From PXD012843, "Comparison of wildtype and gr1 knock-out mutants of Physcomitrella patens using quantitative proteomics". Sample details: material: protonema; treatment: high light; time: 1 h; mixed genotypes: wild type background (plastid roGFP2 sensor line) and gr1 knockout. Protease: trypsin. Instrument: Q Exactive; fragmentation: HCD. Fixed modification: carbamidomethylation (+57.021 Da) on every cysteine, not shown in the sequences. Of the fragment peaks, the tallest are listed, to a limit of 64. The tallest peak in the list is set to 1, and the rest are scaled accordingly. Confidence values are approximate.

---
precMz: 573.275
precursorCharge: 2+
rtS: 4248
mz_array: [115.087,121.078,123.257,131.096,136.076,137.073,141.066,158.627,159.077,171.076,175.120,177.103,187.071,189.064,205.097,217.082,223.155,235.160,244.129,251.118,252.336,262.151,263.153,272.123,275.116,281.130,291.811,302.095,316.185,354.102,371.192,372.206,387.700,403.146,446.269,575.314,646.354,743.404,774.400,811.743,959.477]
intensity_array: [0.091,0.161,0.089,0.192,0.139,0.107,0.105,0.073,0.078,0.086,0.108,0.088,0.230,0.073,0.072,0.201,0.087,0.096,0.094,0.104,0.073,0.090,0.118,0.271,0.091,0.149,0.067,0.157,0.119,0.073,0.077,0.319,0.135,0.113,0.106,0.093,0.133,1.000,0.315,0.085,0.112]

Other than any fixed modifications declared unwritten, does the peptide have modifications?
No.

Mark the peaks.
175.120 is y_1, 262.151 is y_2, 446.269 is y_4, 575.314 is y_5, 646.354 is y_6, 743.404 is y_7, 372.206 is y_7(2+), 959.477 is y_9, 187.071 is b_2, 302.095 is b_3, 403.146 is b_4, 159.077 is a_2, 217.082 is int DT

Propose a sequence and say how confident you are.
#1 ADDTPAELASR, probability 0.99

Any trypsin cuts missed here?
It has none.

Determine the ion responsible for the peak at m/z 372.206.
m/z 372.206 is labelled y_7(2+), which refers to the last 7 residues (PAELASR), charge 2+.

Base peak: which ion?
m/z 743.404, ion y_7, the last 7 residues (PAELASR), charge 1+.

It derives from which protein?
phosphoribosylglycinamide formyltransferase 1 (LOC112290195, A0A2K1JMG4), residues 277 to 287.